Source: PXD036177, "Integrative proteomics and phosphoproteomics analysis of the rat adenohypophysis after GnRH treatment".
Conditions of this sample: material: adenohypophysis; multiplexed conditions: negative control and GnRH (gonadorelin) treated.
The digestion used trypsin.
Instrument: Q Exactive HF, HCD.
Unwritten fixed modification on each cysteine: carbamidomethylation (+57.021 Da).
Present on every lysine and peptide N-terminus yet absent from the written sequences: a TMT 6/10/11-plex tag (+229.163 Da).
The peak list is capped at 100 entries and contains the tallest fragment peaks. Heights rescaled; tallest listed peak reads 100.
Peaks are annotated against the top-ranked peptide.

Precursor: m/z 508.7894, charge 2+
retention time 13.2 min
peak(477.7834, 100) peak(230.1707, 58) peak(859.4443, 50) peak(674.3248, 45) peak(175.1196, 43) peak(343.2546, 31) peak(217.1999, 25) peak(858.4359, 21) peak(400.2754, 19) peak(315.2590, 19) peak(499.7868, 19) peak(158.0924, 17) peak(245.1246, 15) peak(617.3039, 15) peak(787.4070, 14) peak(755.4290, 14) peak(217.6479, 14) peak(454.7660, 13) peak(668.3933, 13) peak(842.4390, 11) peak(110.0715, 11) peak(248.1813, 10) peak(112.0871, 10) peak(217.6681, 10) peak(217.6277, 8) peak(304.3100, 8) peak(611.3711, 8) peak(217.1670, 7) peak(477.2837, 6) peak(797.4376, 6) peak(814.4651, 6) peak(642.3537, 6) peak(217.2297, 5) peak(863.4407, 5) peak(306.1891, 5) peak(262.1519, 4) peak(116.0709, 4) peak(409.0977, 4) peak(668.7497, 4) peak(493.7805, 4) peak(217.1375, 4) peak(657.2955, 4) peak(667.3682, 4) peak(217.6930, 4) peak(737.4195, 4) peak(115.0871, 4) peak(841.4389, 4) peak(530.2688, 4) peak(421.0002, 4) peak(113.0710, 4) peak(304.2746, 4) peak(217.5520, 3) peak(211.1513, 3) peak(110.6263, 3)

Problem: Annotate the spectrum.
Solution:
y1	175.1196
y2	262.1519
y7	617.3039
y8	674.3248
b1	343.2546
b2	400.2754
b5	611.3711
b6	668.3933
b7	755.4290
y1-NH3	158.0924
y2-NH3	245.1246
y8-NH3	657.2955
b7-H2O	737.4195
a1	315.2590
precursor-H2O++	499.7868
Imm-R-NH3	112.0871
cleaved tag	230.1707

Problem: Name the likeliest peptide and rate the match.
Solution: LGPGGGSSR - 98%

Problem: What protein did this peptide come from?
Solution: Transmembrane protein 11, mitochondrial (Tmem11, B0BN86), residues 9 to 17.

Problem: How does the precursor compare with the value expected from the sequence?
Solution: Theoretical m/z = 508.7880, thus error = +2.8 ppm.

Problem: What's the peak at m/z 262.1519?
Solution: mz=262.1519; ion=y2; description=the last 2 residues (SR), charge 1+

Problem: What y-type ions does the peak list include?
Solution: y1, y2, y7 and y8.